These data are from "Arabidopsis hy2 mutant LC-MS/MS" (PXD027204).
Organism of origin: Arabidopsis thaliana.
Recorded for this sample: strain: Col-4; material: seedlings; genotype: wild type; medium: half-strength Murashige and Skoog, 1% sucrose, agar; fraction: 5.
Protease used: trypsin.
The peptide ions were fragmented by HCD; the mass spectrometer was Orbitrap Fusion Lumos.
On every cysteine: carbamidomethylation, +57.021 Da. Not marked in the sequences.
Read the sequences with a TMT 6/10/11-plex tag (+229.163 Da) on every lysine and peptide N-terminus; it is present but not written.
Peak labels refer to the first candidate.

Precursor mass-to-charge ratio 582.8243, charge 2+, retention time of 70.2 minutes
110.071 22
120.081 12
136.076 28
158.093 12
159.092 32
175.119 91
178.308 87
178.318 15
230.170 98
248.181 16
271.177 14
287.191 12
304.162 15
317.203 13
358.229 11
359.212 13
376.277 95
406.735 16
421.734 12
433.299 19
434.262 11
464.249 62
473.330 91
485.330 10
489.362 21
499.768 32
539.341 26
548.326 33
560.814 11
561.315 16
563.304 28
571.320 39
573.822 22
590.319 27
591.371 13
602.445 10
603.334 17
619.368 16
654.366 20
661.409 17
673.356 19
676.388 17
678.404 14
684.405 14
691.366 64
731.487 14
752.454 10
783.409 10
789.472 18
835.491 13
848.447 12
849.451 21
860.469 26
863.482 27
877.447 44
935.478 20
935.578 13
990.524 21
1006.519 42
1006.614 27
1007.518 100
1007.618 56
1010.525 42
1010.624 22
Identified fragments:
y1 +R	175.119
y6	848.447
b1 +S	317.203
b3 +CL	590.319
b4 +T	691.366
b5 +W	877.447
b6 +L	990.524
y1-17	158.093
y2-17	271.177
b4-18	673.356
a5	849.451
parent-18^2	573.822
W immonium	159.092
intact tag	230.170
Plausible peptides:
1. SCLTWLR, 95%
Formula: C49[13C]4H86N13[15N]O13S; Theoretical neutral mass: 1163.6324 Da; Explained intensity: 27%; Backbone bonds with an ion: 5 of 6